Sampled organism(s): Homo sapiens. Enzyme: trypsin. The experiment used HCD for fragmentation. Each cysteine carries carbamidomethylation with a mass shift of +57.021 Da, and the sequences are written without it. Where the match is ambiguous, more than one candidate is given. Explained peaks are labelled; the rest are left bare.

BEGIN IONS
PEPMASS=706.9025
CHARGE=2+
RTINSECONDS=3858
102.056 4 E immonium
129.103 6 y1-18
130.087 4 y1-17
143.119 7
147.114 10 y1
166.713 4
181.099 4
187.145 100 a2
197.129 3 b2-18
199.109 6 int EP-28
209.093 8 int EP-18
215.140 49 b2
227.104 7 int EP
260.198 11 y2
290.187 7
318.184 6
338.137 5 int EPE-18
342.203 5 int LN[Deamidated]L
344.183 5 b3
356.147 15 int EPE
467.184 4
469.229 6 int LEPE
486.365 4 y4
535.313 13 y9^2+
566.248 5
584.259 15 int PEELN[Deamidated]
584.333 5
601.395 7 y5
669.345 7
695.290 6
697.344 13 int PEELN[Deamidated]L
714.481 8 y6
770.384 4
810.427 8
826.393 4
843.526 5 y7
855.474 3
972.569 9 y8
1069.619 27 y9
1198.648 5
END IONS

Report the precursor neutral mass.
Taking the proton mass 1.00728 off the m/z and then multiplying by 2 gives 1411.790 Da.

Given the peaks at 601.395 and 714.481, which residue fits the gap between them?
The spacing of 113.086 matches leucine or isoleucine (L/I), whose residue mass is 113.084.

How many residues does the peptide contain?
Residues: 12.

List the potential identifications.
TLEPEELN[Deamidated]LILK (99%)

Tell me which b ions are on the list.
b2 and b3.

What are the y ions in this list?
y1, y2, y4, y5, y6, y7, y8 and y9.

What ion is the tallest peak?
mz=187.145; ion=a2; description=the first 2 residues (TL), charge 1+, minus CO